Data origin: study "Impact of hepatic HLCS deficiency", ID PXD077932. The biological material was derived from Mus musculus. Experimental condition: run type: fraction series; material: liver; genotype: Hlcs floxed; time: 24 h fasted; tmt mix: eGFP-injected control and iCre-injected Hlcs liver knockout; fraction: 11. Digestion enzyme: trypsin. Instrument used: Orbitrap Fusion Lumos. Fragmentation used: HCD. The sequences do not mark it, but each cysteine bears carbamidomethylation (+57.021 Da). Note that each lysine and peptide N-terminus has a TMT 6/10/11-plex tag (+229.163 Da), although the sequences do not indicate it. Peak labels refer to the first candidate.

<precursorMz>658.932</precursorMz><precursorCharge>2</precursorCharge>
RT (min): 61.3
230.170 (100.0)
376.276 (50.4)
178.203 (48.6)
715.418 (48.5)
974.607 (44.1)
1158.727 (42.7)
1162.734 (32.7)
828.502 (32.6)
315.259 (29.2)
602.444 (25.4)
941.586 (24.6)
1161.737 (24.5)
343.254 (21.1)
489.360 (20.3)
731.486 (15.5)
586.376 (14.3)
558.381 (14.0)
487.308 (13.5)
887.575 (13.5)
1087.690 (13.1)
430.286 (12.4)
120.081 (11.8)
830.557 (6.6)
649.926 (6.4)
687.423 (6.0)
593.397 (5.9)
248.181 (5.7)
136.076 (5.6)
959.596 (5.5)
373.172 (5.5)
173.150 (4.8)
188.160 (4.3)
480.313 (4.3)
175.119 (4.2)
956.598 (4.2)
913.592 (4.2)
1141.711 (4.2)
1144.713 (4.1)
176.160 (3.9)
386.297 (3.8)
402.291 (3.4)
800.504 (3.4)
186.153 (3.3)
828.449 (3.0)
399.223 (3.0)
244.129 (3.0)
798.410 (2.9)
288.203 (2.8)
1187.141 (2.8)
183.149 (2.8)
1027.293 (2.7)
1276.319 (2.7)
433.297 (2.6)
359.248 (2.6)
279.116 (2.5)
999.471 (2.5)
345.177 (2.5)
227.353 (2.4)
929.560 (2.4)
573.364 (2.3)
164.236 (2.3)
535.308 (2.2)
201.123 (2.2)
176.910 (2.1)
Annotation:
m/z 376.28: y1 +K
m/z 489.36: y2 +L
m/z 602.44: y3 +L
m/z 731.49: y4 +E
m/z 830.56: y5 +V
m/z 887.58: y6 +G
m/z 974.61: y7 +S
m/z 343.25: b1 +I
m/z 430.29: b2 +S
m/z 487.31: b3 +G
m/z 586.38: b4 +V
m/z 715.42: b5 +E
m/z 828.50: b6 +L
m/z 941.59: b7 +L
m/z 359.25: y1-NH3
m/z 956.60: y7-H2O
m/z 315.26: a1
m/z 402.29: a2
m/z 558.38: a4
m/z 687.42: a5
m/z 800.50: a6
m/z 913.59: a7
m/z 649.93: prec-H2O(2+)
m/z 244.13: SGV internal
m/z 373.17: SGVE internal
m/z 399.22: GVEL internal
m/z 230.17: cleaved tag
Ranked matches: {"ISGVELLK": "secure, 99%"}
Modifications: only the fixed ones; Chemical formula: C55[13C]8H111N11[15N]2O16; Theoretical neutral mass: 1315.8481 Da; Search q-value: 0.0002; From protein: Sulfotransferase 1B1 (Sult1b1, Q9QWG7); Location: 91-98; Observed mass: 1315.849 Da